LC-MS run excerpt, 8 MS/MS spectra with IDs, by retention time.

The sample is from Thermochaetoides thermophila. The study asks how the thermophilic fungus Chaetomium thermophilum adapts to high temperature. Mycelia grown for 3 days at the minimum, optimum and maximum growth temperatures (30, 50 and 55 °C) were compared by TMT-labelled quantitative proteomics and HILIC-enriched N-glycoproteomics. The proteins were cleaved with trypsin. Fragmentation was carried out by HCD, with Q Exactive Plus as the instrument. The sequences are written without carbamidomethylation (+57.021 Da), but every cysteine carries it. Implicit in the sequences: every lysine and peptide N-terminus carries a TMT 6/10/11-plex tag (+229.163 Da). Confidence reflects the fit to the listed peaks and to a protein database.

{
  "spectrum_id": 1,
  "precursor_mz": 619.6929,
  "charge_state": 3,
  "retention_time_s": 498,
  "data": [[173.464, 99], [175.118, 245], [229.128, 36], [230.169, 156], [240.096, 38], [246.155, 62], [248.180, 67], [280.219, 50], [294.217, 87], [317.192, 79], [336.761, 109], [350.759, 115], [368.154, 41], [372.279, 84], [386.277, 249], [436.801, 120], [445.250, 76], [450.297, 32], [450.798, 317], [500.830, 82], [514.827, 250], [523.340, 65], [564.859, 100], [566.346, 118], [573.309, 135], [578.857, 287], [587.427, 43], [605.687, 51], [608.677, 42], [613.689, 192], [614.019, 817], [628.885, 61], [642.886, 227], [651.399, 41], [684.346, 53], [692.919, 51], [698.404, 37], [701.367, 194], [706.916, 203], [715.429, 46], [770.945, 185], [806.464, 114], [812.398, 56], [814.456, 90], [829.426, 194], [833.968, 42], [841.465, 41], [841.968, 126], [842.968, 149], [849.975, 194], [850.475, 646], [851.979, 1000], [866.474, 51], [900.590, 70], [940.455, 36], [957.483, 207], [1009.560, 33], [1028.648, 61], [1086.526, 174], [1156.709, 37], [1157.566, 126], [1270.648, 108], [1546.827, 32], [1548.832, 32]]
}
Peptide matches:
1. KLAEQQQQQAAR: 99%
Ions assigned: 175.118 [y1], 246.155 [y2], 317.192 [y3], 445.250 [y4], 573.309 [y5], 701.367 [y6], 829.426 [y7], 957.483 [y8], 1086.526 [y9], 1157.566 [y10], 1270.648 [y11], 587.427 [b1], 294.217 [b1²⁺], 350.759 [b2²⁺], 386.277 [b3²⁺], 900.590 [b4], 450.798 [b4²⁺], 1028.648 [b5], 514.827 [b5²⁺], 1156.709 [b6], 578.857 [b6²⁺], 642.886 [b7²⁺], 706.916 [b8²⁺], 770.945 [b9²⁺], 806.464 [b10²⁺], 229.128 [y2-NH3], 684.346 [y6-NH3], 812.398 [y7-NH3], 940.455 [y8-NH3], 698.404 [b8-NH3²⁺], 613.689 [precursor-H2O³⁺], 614.019 [precursor-NH3³⁺], 230.169 [intact tag]

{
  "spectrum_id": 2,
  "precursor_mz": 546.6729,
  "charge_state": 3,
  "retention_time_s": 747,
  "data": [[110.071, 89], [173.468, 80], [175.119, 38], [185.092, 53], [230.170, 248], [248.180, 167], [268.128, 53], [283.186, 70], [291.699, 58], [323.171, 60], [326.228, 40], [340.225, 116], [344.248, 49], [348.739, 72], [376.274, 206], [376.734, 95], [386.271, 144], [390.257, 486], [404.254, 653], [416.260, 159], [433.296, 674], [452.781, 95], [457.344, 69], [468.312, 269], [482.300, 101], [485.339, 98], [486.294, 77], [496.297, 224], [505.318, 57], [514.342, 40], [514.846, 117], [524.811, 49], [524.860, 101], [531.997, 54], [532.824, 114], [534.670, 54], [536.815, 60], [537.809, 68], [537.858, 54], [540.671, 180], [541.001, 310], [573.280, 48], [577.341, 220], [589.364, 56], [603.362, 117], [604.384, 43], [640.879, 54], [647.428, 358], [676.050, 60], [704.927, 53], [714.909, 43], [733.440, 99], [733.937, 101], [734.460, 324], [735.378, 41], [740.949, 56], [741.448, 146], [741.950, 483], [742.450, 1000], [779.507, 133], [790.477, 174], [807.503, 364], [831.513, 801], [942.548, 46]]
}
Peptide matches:
1. RVPPQPSTLGK: 99%
Ions assigned: 376.274 [y1], 433.296 [y2], 647.428 [y4], 734.460 [y5], 831.513 [y6], 416.260 [y6²⁺], 577.341 [y9²⁺], 386.271 [b1], 485.339 [b2], 291.699 [b3²⁺], 340.225 [b4²⁺], 807.503 [b5], 404.254 [b5²⁺], 452.781 [b6²⁺], 496.297 [b7²⁺], 603.362 [b9²⁺], 942.548 [y7-NH3], 468.312 [b2-NH3], 283.186 [b3-NH3²⁺], 790.477 [b5-NH3], 457.344 [a2], 779.507 [a5], 540.671 [precursor-H2O³⁺], 541.001 [precursor-NH3³⁺], 185.092 [internal PS], 323.171 [internal PPQ], 230.170 [intact tag]

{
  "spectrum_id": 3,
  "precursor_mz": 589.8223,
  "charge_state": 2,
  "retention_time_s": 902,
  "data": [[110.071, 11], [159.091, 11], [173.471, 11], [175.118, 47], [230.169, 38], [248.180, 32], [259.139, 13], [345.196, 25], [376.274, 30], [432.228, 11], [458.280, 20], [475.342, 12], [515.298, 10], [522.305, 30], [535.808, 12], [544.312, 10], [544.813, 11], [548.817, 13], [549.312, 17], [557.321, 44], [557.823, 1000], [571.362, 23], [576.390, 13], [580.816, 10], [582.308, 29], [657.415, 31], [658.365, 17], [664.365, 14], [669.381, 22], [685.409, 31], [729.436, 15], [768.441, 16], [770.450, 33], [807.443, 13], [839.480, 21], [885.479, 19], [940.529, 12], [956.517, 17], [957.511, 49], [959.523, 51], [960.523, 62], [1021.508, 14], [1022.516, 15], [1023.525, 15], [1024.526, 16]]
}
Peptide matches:
1. DLINM[Oxidation]ATR: 90%
Ions assigned: 175.118 [y1], 345.196 [b1], 458.280 [b2], 571.362 [b3], 685.409 [b4], 259.139 [y2-NH3], 770.450 [y7-CH4SO], 768.441 [b5-CH4SO], 839.480 [b6-CH4SO], 940.529 [b7-CH4SO], 657.415 [a4], 557.823 [precursor-CH4SO²⁺], 580.816 [precursor-H2O²⁺], 230.169 [intact tag]

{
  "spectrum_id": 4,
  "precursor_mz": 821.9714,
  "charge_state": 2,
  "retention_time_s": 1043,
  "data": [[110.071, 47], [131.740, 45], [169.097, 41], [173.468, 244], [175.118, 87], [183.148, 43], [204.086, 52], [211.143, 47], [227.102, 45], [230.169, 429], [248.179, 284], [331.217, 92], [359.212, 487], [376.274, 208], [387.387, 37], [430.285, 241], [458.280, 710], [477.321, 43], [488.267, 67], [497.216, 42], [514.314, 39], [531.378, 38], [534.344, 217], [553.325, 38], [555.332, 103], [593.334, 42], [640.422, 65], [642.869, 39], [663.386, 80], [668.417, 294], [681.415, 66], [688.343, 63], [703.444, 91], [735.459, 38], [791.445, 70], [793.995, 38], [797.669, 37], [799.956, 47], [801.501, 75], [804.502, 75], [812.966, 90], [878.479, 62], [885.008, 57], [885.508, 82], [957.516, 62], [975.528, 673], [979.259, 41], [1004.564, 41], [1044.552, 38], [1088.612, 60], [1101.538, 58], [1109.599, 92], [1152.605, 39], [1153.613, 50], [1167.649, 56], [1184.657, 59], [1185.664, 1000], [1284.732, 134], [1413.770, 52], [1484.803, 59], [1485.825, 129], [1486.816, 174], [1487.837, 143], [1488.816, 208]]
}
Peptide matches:
1. EVPLPSQEGTK: 99%
Ions assigned: 376.274 [y1], 477.321 [y2], 534.344 [y3], 663.386 [y4], 791.445 [y5], 878.479 [y6], 975.528 [y7], 488.267 [y7²⁺], 1088.612 [y8], 1185.664 [y9], 593.334 [y9²⁺], 1284.732 [y10], 642.869 [y10²⁺], 359.212 [b1], 458.280 [b2], 555.332 [b3], 668.417 [b4], 1109.599 [b8], 957.516 [y7-H2O], 1167.649 [y9-H2O], 331.217 [a1], 430.285 [a2], 640.422 [a4], 812.966 [precursor-H2O²⁺], 183.148 [internal PL-CO], 211.143 [internal PL], 230.169 [intact tag]

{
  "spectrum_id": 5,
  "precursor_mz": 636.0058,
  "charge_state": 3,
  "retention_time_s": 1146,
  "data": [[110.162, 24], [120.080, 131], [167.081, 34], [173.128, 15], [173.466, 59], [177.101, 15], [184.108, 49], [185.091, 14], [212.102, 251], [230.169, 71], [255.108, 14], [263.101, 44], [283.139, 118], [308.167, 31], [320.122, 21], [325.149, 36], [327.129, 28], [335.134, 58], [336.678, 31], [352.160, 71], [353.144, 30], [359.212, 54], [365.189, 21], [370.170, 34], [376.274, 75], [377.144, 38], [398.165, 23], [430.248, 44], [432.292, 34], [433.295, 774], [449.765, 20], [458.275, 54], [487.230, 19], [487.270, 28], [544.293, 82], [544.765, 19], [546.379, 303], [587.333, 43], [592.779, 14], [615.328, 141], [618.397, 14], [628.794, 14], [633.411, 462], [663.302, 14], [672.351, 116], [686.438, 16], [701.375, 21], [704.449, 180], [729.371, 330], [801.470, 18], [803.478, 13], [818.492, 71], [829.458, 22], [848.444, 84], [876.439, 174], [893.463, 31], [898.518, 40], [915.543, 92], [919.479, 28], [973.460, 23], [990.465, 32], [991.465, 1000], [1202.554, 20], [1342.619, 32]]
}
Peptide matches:
1. EAGGAGGFDPNASIGK: 99%
Ions assigned: 376.274 [y1], 433.295 [y2], 546.379 [y3], 633.411 [y4], 704.449 [y5], 818.492 [y6], 915.543 [y7], 458.275 [y7²⁺], 359.212 [b1], 430.248 [b2], 487.270 [b3], 544.293 [b4], 615.328 [b5], 672.351 [b6], 729.371 [b7], 876.439 [b8], 991.465 [b9], 1202.554 [b11], 686.438 [y5-H2O], 801.470 [y6-NH3], 898.518 [y7-NH3], 449.765 [y7-NH3²⁺], 973.460 [b9-H2O], 1342.619 [b13-H2O], 587.333 [a5], 701.375 [a7], 848.444 [a8], 184.108 [internal PN-CO], 212.102 [internal PN], 263.101 [internal FD], 283.139 [internal PNA], 320.122 [internal GFD], 327.129 [internal DPN], 370.170 [internal PNAS], 377.144 [internal GGFD], 398.165 [internal DPNA], 120.080 [imm F], 230.169 [intact tag]

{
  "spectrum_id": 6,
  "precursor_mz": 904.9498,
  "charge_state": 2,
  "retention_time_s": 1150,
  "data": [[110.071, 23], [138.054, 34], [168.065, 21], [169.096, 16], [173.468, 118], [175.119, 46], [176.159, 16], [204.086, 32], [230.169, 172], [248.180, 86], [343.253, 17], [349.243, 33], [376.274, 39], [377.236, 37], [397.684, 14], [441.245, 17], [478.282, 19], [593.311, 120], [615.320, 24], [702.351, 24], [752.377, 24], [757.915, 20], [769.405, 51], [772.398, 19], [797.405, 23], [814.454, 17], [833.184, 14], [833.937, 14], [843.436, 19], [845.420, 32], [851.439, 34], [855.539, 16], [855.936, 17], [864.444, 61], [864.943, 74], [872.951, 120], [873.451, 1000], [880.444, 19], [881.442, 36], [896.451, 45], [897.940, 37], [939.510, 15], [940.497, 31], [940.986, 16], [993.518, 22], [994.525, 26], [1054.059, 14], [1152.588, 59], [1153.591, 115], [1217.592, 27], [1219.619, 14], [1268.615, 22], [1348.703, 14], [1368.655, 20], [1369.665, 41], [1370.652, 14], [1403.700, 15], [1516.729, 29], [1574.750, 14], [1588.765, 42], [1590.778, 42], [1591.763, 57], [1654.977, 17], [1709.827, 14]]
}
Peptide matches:
1. FTDGFM[Oxidation]IHSGQPAR: 90%
Ions assigned: 175.119 [y1], 615.320 [y6], 752.377 [y7], 377.236 [b1], 478.282 [b2], 593.311 [b3], 797.405 [b5], 1152.588 [y11-CH4SO], 1368.655 [y13-CH4SO], 993.518 [b7-CH4SO], 349.243 [a1], 769.405 [a5], 872.951 [precursor-CH4SO²⁺], 110.071 [imm H], 230.169 [intact tag], 994.525 [b7-CH4SO isotope]

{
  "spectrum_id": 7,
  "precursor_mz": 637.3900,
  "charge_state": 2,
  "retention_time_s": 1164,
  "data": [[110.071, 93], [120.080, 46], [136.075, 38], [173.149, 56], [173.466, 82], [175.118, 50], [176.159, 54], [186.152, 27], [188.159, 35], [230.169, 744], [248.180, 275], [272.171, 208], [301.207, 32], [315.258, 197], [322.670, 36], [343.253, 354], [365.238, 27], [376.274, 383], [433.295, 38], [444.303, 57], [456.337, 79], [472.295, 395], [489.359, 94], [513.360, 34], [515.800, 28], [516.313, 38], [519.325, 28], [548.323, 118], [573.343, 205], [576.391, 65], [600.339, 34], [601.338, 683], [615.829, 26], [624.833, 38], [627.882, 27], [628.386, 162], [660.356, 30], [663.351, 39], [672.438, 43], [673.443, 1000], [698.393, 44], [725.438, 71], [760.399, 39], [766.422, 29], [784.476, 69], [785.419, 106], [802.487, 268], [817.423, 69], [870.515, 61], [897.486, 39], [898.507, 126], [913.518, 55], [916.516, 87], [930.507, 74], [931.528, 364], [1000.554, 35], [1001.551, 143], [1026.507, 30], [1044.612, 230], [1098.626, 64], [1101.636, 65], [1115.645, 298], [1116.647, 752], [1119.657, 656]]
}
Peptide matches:
1. LEEPSLK: 99%
Ions assigned: 376.274 [y1], 489.359 [y2], 576.391 [y3], 673.443 [y4], 802.487 [y5], 931.528 [y6], 343.253 [b1], 472.295 [b2], 601.338 [b3], 698.393 [b4], 785.419 [b5], 898.507 [b6], 784.476 [y5-H2O], 913.518 [y6-H2O], 315.258 [a1], 444.303 [a2], 573.343 [a3], 870.515 [a6], 628.386 [precursor-H2O²⁺], 230.169 [intact tag]

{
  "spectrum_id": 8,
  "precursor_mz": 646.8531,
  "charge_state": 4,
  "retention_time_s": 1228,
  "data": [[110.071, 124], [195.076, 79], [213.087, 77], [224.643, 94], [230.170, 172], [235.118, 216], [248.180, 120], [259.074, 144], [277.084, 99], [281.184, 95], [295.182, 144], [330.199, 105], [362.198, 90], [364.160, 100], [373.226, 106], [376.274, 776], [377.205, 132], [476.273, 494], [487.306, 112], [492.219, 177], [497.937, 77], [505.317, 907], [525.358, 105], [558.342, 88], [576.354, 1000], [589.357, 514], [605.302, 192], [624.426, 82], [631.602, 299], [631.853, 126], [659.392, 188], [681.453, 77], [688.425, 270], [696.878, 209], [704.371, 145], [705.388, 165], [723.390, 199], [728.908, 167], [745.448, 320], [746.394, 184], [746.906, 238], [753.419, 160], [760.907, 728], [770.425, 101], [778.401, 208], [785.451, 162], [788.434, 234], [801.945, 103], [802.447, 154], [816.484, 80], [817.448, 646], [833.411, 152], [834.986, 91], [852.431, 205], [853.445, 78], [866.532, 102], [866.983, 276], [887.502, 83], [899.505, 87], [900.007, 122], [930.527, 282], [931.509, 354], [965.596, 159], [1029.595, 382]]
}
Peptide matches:
1. M[Oxidation]VLVGAGGVPHEQLVEM[Oxidation]AEK: 99%
Ions assigned: 376.274 [y1], 505.317 [y2], 576.354 [y3], 723.390 [y4], 362.198 [y4²⁺], 852.431 [y5], 778.401 [y11²⁺], 377.205 [b1], 476.273 [b2], 589.357 [b3], 688.425 [b4], 745.448 [b5], 816.484 [b6], 930.527 [b8], 1029.595 [b9], 696.878 [b12²⁺], 760.907 [b13²⁺], 817.448 [b14²⁺], 866.983 [b15²⁺], 931.509 [b16²⁺], 487.306 [y2-H2O], 558.342 [y3-H2O], 659.392 [y4-CH4SO], 330.199 [y4-CH4SO²⁺], 788.434 [y5-CH4SO], 887.502 [y6-CH4SO], 525.358 [b3-CH4SO], 624.426 [b4-CH4SO], 681.453 [b5-CH4SO], 866.532 [b8-CH4SO], 965.596 [b9-CH4SO], 235.118 [internal PH], 259.074 [internal EM[Oxidation]-H2O], 277.084 [internal EM[Oxidation]], 364.160 [internal PHE], 492.219 [internal PHEQ], 605.302 [internal PHEQL], 704.371 [internal PHEQLV], 110.071 [imm H], 230.170 [intact tag]